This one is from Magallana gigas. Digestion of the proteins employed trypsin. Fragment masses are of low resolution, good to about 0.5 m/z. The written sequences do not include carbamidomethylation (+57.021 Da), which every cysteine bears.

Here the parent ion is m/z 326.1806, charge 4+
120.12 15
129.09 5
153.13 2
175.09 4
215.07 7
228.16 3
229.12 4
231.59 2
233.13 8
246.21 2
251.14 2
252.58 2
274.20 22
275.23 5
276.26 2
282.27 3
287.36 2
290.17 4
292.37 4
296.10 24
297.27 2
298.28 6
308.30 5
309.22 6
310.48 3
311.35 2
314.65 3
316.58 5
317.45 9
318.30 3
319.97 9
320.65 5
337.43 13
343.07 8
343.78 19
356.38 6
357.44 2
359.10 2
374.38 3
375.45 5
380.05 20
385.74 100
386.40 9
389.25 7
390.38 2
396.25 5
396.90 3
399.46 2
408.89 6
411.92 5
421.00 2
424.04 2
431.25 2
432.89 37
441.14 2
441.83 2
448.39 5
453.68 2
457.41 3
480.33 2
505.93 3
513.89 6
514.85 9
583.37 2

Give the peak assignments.
175.09 -> y1 +R, 274.20 -> y2 +V, 389.25 -> y3 +D, 583.37 -> y5 +PP, 343.07 -> y8³⁺ +WEK, 385.74 -> y9³⁺ +K, 296.10 -> b4²⁺, 514.85 -> b8²⁺, 343.78 -> b8³⁺, 120.12 -> Imm-F, 390.38 -> y3 13C

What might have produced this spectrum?
1. FKWEKPPDVR - almost certain